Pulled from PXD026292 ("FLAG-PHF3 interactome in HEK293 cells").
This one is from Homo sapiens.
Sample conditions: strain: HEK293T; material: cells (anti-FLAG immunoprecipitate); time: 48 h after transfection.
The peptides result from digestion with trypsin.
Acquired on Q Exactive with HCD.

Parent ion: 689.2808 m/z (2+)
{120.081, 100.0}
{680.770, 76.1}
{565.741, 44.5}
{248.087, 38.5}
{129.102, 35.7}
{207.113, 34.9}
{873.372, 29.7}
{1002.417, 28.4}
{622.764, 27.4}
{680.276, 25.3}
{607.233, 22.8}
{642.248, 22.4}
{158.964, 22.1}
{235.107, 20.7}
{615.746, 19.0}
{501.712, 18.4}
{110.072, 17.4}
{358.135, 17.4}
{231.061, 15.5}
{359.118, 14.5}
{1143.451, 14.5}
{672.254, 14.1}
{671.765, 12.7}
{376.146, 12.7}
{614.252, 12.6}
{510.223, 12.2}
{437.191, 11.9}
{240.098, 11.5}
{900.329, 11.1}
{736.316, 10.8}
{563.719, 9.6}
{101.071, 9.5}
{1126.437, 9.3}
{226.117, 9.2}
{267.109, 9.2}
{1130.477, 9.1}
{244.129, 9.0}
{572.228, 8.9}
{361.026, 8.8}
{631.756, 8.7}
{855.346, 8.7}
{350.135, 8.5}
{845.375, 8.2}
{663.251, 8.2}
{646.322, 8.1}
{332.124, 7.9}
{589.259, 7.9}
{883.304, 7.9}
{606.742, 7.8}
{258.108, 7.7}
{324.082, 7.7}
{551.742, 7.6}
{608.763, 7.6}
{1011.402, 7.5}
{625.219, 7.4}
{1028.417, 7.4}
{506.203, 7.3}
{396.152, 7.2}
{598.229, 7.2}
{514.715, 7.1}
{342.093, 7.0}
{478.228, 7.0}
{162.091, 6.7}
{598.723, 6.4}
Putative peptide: FSDKEEHEQND [0.99]
Precursor error: -0.7 ppm | Explained intensity: 81% | Protein match: PHD finger protein 3 (PHF3, Q92576) | Species: Homo sapiens | Neutral mass: 1376.547 Da | Specificity: one end was not made by the enzyme
What each peak is: 101.071 imm. Q, 110.072 imm. H, 120.081 imm. F, 207.113 a2, 231.061 y2-NH3, 235.107 b2, 240.098 int. EQ-H2O, 244.129 int. DK, 248.087 y2, 258.108 int. EQ, 267.109 int. EH, 332.124 b3-H2O, 350.135 b3, 358.135 y3-H2O, 359.118 y3-NH3, 376.146 y3, 396.152 int. EEH, 437.191 b7^2+, 478.228 b4, 501.712 b8^2+, 506.203 y8-NH3^2+, 514.715 y8^2+, 563.719 y9-NH3^2+, 565.741 b9^2+, 572.228 y9^2+, 589.259 b5-H2O, 606.742 y10-H2O^2+, 607.233 y10-NH3^2+, 614.252 b10-NH3^2+, 615.746 y10^2+, 622.764 b10^2+, 625.219 y5-NH3, 642.248 y5, 680.276 precursor-H2O^2+, 680.770 precursor-NH3^2+, 736.316 b6, 845.375 a7, 873.372 b7, 883.304 y7-NH3, 900.329 y7, 1002.417 b8, 1011.402 y8-NH3, 1028.417 y8, 1126.437 y9-NH3, 1130.477 b9, 1143.451 y9